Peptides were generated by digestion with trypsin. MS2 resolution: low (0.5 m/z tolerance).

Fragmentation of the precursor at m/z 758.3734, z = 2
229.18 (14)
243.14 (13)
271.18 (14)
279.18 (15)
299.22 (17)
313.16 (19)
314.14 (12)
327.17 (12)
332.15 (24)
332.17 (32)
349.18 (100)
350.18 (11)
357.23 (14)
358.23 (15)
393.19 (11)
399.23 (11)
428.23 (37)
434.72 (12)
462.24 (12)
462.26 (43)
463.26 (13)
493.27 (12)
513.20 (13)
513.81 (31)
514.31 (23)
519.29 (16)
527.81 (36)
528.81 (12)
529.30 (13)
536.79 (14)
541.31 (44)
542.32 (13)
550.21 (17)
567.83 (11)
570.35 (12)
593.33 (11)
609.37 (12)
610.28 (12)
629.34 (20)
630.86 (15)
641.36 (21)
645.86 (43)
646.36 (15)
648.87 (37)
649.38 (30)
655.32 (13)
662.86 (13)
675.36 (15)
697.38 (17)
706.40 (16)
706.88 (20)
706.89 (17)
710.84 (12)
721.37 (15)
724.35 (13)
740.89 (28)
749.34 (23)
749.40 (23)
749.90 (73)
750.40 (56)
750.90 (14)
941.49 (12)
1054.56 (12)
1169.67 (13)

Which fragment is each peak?
243.14: b2; 332.17: y3-NH3; 349.18: y3; 350.18: y3 isotope; 428.23: b4; 462.26: y4; 463.26: y4 isotope; 527.81: b9++; 541.31: b5; 542.32: b5 isotope; 648.87: b11++; 749.40: precursor-H2O++; 941.49: b8; 1054.56: b9

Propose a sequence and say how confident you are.
NQANIERDILENS, 0.98

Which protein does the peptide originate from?
Copper transport protein CTR1 (CTR1, P49573), residues 372 to 384.